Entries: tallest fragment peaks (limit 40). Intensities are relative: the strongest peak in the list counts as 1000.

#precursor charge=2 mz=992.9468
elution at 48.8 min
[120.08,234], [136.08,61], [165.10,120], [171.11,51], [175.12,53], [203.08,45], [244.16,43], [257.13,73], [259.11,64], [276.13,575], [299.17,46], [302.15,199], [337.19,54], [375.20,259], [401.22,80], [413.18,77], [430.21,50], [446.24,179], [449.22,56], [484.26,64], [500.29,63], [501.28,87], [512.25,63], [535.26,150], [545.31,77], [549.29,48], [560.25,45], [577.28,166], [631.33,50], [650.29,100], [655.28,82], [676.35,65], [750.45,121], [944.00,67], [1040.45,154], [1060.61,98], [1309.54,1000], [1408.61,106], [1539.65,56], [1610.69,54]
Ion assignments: y1 +R at 175.12, y4 +SC(cam)I at 535.26, y5 +D at 650.29, y9 at 1040.45, y12 +PGD at 1309.54, y12²⁺ at 655.28, y13 +V at 1408.61, y14 +M at 1539.65, y15 +A at 1610.69, b2 +FQ at 276.13, b3 +V at 375.20, b4 +A at 446.24, b5 +M at 577.28, b6 +V at 676.35, b2-NH3 at 259.11, b5-NH3 at 560.25, a5 at 549.29, VA internal at 171.11, AM internal at 203.08, QVA internal at 299.17, VAM internal at 302.15, VAMV internal at 401.22, QVAM internal at 430.21, immonium F at 120.08
Putative peptide: FQVAMVPGDAFGDDSC(cam)IR
Conf.: very strong, 99%
Elemental formula: C85H129N23O28S2; Monoisotopic mass: 1983.8819 Da; Mass error: -1.4 ppm; Matched intensity: 77%; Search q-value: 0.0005; Order not fixed by the main ion series: F1-Q2, P7-D9, A10-D13, S15-I17

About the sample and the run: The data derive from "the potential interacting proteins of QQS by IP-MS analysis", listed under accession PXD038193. Organism: Arabidopsis thaliana. Recorded for this sample: material: anthers; time: flower stage 12-15; genotype: QQS overexpression (35S:QQS-Flag); extract: anti-FLAG immunoprecipitation. Protease: trypsin. Spectra from LTQ, fragmentation method HCD.